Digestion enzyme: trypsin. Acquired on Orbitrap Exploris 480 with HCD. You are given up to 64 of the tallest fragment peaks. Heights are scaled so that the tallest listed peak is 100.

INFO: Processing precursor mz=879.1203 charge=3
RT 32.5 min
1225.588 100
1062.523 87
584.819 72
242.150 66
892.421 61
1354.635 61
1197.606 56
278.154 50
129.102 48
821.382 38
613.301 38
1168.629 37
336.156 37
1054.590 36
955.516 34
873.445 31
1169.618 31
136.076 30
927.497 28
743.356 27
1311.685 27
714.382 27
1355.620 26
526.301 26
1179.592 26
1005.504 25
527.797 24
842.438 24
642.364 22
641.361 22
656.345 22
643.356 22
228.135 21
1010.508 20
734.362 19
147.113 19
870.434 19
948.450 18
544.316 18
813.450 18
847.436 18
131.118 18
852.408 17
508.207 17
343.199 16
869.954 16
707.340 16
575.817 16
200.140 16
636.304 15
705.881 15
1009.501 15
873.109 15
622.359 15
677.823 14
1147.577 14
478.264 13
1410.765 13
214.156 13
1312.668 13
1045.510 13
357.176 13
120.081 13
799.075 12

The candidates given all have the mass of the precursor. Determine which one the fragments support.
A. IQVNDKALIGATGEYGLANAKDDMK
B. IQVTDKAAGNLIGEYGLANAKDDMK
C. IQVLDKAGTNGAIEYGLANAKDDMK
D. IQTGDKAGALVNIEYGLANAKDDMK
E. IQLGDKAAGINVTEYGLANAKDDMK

Answer: D (IQTGDKAGALVNIEYGLANAKDDMK). Match counts for b and y ions: 19 for A, 20 for B, 22 for C, 29 for D and 19 for E.

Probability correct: 0.99
Peak identities: {"y1": 147.113, "y2": 278.154, "y4": 508.207, "y5": 636.304, "y6": 707.340, "y7": 821.382, "y8": 892.421, "y9": 1005.504, "y10": 1062.523, "y11": 1225.588, "y11(2+)": 613.301, "y12": 1354.635, "y12(2+)": 677.823, "y13(2+)": 734.362, "y23(2+)": 1197.606, "b2": 242.150, "b3": 343.199, "b7": 714.382, "b9": 842.438, "b10": 955.516, "b10(2+)": 478.264, "b11": 1054.590, "b11(2+)": 527.797, "b12": 1168.629, "b12(2+)": 584.819, "b13(2+)": 641.361, "b14": 1410.765, "b14(2+)": 705.881, "b23(2+)": 1179.592, "y1-H2O": 129.102, "y10-NH3": 1045.510, "b12-H2O(2+)": 575.817, "a2": 214.156, "precursor-H2O(3+)": 873.109, "precursor-NH3(3+)": 873.445, "int KA": 200.140, "int NI": 228.135, "int NIE": 357.176, "immonium Y": 136.076}